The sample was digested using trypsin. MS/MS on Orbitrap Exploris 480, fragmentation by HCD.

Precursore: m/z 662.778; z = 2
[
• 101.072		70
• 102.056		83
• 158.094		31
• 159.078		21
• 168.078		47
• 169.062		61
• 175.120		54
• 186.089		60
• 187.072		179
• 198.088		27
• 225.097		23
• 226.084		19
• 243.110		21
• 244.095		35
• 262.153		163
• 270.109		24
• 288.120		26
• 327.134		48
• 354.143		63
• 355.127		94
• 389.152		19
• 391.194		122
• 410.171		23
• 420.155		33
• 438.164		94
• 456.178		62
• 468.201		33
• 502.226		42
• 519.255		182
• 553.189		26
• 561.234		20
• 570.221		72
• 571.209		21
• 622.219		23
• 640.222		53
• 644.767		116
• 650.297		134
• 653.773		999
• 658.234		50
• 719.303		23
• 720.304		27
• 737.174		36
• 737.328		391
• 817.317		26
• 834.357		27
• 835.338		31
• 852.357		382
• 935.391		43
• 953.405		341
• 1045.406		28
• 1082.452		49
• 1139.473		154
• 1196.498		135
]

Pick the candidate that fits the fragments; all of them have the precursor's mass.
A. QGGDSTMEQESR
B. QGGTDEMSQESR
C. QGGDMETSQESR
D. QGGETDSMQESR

Option D, QGGETDSMQESR. A count of matched b and y ions gives 9 for A, 10 for B, 9 for C and 13 for D.

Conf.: almost certain
Peak labels:
101.072,a1
102.056,Imm-E
158.094,a2
159.078,int. GE-CO
168.078,b2-H2O
169.062,b2-NH3
175.120,y1
186.089,b2
187.072,int. GE
225.097,b3-H2O
226.084,b3-NH3
243.110,b3
244.095,int. GGE
262.153,y2
270.109,int. GET-H2O
288.120,int. GET
354.143,b4-H2O
355.127,b4-NH3
389.152,int. MQE
391.194,y3
456.178,b5-NH3
468.201,y8-H2O²⁺
502.226,y4-NH3
519.255,y4
561.234,y10-H2O²⁺
570.221,b6-H2O
650.297,y5
653.773,precursor-H2O²⁺
658.234,b7-NH3
720.304,y6-NH3
737.328,y6
852.357,y7
935.391,y8-H2O
953.405,y8
1082.452,y9
1139.473,y10
1196.498,y11